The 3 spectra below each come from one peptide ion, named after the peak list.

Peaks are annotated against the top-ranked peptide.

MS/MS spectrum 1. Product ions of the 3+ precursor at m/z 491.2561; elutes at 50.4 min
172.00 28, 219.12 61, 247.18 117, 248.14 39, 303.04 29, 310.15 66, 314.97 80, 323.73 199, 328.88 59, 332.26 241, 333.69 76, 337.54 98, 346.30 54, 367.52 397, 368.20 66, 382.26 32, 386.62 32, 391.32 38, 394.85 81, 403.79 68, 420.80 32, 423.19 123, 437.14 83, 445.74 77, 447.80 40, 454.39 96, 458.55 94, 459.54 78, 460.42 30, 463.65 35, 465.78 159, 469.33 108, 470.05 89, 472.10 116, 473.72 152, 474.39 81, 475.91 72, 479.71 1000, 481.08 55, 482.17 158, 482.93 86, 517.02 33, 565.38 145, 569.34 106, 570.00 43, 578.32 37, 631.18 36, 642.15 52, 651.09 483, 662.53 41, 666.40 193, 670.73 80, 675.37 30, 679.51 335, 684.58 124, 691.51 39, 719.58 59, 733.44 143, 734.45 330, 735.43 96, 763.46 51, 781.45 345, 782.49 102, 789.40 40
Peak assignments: y2 310.15, y3 423.19, y5 565.38, y6 666.40, y6 2+ 333.69, y7 781.45, y7 2+ 391.32, y10 2+ 569.34, y11 2+ 651.09, y12 2+ 679.51, b2 172.00, b5 578.32, b6 691.51, b6 2+ 346.30, b7 2+ 403.79, b8 2+ 454.39, b7-H2O 2+ 394.85, y7 M+1 782.49
Top hit: NGYRSIDTAAIYK, near certain, 99%
Mods: none

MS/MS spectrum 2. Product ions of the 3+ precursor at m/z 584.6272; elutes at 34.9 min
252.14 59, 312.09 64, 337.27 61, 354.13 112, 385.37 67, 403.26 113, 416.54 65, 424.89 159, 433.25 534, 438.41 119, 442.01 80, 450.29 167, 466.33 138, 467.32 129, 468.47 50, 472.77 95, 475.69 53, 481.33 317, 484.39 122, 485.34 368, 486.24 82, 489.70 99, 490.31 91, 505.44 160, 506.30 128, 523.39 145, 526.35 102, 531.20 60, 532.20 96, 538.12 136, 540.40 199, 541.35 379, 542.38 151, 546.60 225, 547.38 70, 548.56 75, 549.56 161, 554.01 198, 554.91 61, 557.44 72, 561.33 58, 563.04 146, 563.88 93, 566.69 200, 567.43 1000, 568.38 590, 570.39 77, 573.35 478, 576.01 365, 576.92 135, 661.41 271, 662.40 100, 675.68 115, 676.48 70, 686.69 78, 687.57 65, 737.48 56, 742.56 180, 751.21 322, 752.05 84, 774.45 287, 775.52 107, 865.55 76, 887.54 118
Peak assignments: y4 403.26, y5 532.20, y6 661.41, y7 774.45, y8 887.54, y12 2+ 686.69, y13 2+ 751.21, b2 252.14, b6 737.48, b7 865.55, b7 2+ 433.25, b8 2+ 489.70, b11 2+ 675.68, b9 2+ or y14 3+ 546.60, y6 M+1 662.40, y7 M+1 775.52
Top hit: NHEREAQIIEEAGQK, near certain, 99%
Mods: none

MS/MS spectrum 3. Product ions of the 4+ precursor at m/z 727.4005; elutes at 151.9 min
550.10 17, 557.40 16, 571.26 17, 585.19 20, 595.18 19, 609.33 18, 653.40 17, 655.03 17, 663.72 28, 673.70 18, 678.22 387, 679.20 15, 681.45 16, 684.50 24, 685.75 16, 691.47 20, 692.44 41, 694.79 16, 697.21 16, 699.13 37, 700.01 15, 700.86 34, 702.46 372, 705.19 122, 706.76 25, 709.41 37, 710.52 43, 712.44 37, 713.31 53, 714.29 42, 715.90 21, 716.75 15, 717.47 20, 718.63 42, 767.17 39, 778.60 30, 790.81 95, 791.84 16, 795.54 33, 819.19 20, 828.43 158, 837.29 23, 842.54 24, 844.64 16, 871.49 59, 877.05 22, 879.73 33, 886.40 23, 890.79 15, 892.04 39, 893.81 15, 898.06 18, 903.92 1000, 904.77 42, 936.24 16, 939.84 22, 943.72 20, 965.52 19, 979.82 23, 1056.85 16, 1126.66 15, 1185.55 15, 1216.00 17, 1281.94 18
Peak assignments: y7 871.49, y17 2+ 877.05, y24 3+ 828.43, y26 3+ 903.92, b8 795.54, b13 2+ 684.50, y14-H2O 2+ or y20 3+ 705.19, b15 2+ or y23 3+ 790.81
Top hit: TPPELAADIMDRGIVLTGGGALLRNLDK, near certain, 98%
Mods: none

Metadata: The sample was obtained from Bacillus subtilis subsp. subtilis str. 168. Sample conditions: strain: 168 trp+; material: cells; extract: Lys-C digest; method: LTQ Orbitrap Elite, CID. Fragmentation method: CID. Expect fragment mass errors of up to 0.5 m/z.